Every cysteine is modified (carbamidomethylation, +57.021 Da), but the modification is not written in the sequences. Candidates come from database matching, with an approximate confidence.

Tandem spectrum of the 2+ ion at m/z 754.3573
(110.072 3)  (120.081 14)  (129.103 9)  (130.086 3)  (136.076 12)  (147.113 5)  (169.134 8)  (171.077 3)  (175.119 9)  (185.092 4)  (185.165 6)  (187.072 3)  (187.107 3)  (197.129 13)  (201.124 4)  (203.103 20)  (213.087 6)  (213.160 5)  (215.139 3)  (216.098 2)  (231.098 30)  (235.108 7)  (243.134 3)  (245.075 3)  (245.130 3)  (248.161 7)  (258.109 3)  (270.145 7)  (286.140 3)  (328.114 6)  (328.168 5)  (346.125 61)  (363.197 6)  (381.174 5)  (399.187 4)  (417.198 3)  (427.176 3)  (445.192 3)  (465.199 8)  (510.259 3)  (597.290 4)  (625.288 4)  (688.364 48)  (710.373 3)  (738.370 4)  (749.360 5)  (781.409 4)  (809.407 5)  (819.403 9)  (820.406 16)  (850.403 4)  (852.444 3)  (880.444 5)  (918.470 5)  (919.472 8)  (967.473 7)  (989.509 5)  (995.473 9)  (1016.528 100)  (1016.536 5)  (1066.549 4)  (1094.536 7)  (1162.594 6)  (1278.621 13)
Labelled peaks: 175.119 (y(1)) | 363.197 (y(3)) | 688.364 (y(6)) | 819.403 (y(7)) | 918.470 (y(8)) | 1162.594 (y(10)) | 231.098 (b(2)) | 346.125 (b(3)) | 213.087 (b(2)-18) | 328.114 (b(3)-18) | 203.103 (a(2)) | 328.168 (PVM internal) | 417.198 (VETS internal) | 120.081 (F immonium)
Call: TEDFPVMPVETSR (very strong)
Mods: none
Elemental formula: C65H102N16O23S
Calculated mass: 1506.7024 Da
Error: -1.6 ppm
Matched intensity: 38%
Protein match: Amine oxidase (SMACR_08598, A0A8S8ZVK4)
Taxon: Sordaria macrospora
Neutral mass: 1506.700 Da
Order taken from the database: T1-E2, F4-P5, P8-E10, T11-S12

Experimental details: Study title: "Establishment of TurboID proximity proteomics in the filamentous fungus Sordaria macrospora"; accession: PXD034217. Species sampled: Sordaria macrospora. Sample conditions: material: mycelium; medium: Sordaria Westergaard's medium with 50 nM biotin and 40 mg/L arginine; time: 4 days growth; treatment: biotin boost 10 µM, 30 min; extract: biotin affinity purification (Strep-Tactin). Enzymatic digestion was performed using trypsin. Note that the instrument was Q Exactive HF. The software merged each recognised isotope cluster into one peak at charge 1.